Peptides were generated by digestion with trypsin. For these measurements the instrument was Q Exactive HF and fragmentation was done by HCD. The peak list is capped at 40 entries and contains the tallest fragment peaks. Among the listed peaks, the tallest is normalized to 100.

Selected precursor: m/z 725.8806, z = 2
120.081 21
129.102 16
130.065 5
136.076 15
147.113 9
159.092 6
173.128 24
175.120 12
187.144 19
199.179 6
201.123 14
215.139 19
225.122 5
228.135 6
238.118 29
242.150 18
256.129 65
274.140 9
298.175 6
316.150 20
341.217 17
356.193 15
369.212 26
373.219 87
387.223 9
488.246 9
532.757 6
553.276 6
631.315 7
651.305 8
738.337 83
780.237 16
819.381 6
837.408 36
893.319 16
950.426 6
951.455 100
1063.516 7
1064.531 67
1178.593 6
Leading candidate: ATTLLNVSYDPTR (prob. 0.99)
Elemental formula: C63H103N17O22
Explained intensity: 71%
Bonds covered: 9 of 12
Precursor neutral mass: 1449.747 Da
Specificity: one end was not made by the enzyme
Order taken from the database: A1-T3, P11-T12
Peaks accounted for:
120.081 21 ?
129.102 16 ?
130.065 5 ?
136.076 15 immonium Y
147.113 9 ?
159.092 6 ?
173.128 24 ?
175.120 12 y1
187.144 19 internal TL-CO
199.179 6 ?
201.123 14 ?
215.139 19 internal TL
225.122 5 ?
228.135 6 internal LN
238.118 29 ?
242.150 18 ?
256.129 65 b3-H2O
274.140 9 b3
298.175 6 ?
316.150 20 ?
341.217 17 internal LLN
356.193 15 y3-NH3
369.212 26 b4-H2O
373.219 87 y3
387.223 9 b4
488.246 9 y4
532.757 6 ?
553.276 6 ?
631.315 7 y11-NH3^2
651.305 8 y5
738.337 83 y6
780.237 16 ?
819.381 6 ?
837.408 36 y7
893.319 16 ?
950.426 6 ?
951.455 100 y8
1063.516 7 ?
1064.531 67 y9
1178.593 6 ?